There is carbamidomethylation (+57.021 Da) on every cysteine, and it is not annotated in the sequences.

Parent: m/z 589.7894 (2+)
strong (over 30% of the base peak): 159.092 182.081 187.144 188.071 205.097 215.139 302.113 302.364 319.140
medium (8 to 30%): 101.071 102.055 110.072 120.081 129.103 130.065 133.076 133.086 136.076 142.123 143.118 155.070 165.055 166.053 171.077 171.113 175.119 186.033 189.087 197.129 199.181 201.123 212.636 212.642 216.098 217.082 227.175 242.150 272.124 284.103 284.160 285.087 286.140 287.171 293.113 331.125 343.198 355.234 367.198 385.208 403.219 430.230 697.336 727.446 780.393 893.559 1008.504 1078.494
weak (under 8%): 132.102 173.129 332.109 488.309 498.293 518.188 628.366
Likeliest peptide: ITSTLQSENW (0.85)
Modifications: none | Formula: C51H79N13O19 | Mass error: +2.3 ppm | Intensity explained: 38% | Cleavages seen: 4 of 9 | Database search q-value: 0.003 | Residues whose order the peaks leave open: I1-T2, S3-T4, L5-E8
Fragment ions: 159.092 (immonium W) | 205.097 (y(1)) | 187.144 (a(2)) | 215.139 (b(2)) | 302.113 (y(2)-NH3) | 319.140 (y(2)) | 385.208 (b(4)-H2O) | 101.071 (immonium Q) | 284.160 (b(3)-H2O) | 403.219 (b(4)) | 102.055 (immonium E) | 331.125 (internal SEN) | 197.129 (b(2)-H2O) | 430.230 (internal STLQ) | 343.198 (internal TLQ) | 498.293 (b(5)-H2O) | 518.188 (y(4)-NH3)

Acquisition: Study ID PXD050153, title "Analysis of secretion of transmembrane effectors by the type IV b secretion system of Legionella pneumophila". The material is from Legionella pneumophila. The sample was digested using trypsin. Instrument and fragmentation method: Q Exactive, HCD.